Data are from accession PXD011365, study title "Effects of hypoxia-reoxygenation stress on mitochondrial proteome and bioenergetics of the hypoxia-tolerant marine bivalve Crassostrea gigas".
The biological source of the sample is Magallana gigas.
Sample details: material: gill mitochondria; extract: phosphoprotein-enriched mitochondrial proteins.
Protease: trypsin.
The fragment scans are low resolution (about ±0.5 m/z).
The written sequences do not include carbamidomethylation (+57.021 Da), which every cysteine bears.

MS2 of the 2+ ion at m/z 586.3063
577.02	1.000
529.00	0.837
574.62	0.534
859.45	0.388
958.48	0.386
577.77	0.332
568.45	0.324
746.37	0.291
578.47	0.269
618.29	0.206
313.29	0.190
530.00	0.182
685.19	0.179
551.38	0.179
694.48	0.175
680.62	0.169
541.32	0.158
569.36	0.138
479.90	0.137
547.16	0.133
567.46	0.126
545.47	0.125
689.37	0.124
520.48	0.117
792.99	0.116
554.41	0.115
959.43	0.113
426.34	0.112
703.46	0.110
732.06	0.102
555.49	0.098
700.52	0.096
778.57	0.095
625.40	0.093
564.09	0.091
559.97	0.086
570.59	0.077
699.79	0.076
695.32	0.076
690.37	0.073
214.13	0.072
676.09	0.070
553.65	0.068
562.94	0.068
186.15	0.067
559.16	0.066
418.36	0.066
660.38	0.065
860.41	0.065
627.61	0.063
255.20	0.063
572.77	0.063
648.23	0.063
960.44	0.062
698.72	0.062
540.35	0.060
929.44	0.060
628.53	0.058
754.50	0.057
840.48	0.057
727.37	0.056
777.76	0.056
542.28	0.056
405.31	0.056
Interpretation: NVVLQAENER
Estimated confidence: 99%
Elemental formula: C48H82N16O18 | Calculated monoisotopic mass: 1170.5993 Da | Precursor error: -1.1 ppm | Explained intensity: 38% | Bonds covered: 6 of 9 | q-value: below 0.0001 | Observed mass: 1170.598 Da | Residues the ladder does not order: N1-V2, N8-R10
Fragment matches:
m/z 186.15: a2
m/z 214.13: b2
m/z 313.29: b3
m/z 418.36: y3
m/z 426.34: b4
m/z 479.90: y8^2
m/z 520.48: y9-18^2
m/z 547.16: y4
m/z 554.41: b5
m/z 577.02: precursor-18^2
m/z 618.29: y5
m/z 625.40: b6
m/z 746.37: y6
m/z 754.50: b7
m/z 840.48: a8
m/z 859.45: y7
m/z 860.41: y7+i
m/z 958.48: y8
m/z 959.43: y8+i